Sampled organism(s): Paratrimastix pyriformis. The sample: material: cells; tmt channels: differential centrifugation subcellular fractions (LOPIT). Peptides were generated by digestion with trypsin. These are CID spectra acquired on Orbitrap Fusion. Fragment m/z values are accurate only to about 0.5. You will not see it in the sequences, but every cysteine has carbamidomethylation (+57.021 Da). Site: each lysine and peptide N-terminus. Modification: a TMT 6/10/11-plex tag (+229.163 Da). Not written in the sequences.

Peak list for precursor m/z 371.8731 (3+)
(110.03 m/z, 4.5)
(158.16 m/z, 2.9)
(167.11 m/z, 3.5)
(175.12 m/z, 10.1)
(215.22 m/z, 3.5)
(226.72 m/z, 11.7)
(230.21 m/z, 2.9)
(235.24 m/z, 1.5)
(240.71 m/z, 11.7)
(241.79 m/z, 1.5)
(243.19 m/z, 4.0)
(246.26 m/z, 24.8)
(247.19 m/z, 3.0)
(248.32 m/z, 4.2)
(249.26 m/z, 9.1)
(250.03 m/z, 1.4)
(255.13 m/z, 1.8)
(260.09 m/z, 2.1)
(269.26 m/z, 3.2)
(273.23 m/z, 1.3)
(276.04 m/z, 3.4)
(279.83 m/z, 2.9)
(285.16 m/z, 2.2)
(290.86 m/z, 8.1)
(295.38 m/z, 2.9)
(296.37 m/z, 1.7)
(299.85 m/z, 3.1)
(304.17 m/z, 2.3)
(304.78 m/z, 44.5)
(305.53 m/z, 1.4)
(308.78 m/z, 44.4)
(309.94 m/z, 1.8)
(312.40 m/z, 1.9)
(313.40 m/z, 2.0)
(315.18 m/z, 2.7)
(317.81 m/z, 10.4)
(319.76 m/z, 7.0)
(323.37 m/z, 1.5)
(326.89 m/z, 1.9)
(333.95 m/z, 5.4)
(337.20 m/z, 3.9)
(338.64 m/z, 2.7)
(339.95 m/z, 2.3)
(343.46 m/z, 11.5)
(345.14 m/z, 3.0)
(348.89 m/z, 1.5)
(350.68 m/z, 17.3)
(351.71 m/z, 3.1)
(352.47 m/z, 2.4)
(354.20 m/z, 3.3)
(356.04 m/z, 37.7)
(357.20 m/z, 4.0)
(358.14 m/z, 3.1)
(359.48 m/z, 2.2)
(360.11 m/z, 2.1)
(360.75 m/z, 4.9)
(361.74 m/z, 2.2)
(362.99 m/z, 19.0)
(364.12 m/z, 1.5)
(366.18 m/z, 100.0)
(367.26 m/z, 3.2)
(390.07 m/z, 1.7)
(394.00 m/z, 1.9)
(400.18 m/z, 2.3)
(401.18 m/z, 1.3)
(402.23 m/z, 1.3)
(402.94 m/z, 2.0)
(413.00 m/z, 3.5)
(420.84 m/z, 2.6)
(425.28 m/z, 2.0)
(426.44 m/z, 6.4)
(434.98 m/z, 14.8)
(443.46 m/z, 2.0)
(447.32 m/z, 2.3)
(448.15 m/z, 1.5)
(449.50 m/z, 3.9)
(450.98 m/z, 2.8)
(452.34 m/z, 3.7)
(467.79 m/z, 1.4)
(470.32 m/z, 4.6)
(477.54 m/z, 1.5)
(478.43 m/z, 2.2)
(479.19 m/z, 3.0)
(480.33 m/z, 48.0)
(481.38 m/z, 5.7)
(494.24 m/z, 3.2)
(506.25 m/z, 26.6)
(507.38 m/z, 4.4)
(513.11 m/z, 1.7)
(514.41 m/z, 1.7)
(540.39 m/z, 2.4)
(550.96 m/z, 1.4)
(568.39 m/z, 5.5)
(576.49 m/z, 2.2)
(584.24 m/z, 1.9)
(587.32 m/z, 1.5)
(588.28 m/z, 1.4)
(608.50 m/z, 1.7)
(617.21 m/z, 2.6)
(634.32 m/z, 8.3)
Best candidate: LHQMEAR 90%
Elemental formula: C44[13C]4H81N14[15N]O13S
Theoretical neutral mass: 1112.5964 Da
Matched intensity: 53%
Bonds covered: 4 of 6
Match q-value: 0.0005
Neutral mass: 1112.597 Da
Stretches of unproven order: L1-H2, M4-E5
Assigned peaks:
mz,ion
175.12,y1
246.26,y2
506.25,y4
634.32,y5
317.81,y5^2+
480.33,b2
240.71,b2^2+
304.78,b3^2+
434.98,b5^2+
308.78,y5-18^2+
452.34,a2
366.18,parent-18^3+
110.03,immonium H
481.38,b2 iso1
507.38,y4 iso1